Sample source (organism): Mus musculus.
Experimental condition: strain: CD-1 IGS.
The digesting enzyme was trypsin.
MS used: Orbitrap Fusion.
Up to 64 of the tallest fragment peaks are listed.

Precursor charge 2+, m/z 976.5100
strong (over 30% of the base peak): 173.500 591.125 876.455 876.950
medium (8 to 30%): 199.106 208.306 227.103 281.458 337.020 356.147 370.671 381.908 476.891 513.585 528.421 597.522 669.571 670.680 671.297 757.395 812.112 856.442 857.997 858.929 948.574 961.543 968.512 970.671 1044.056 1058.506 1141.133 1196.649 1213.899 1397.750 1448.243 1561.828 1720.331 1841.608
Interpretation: SLPEETVDLIVHHTSFK
Probability: 60%
Close rivals: none
Measured neutral mass: 1951.005 Da
Identified fragments: y8 = 968.512, y15++ = 876.455, b11 = 1196.649, y15++ M+1 = 876.950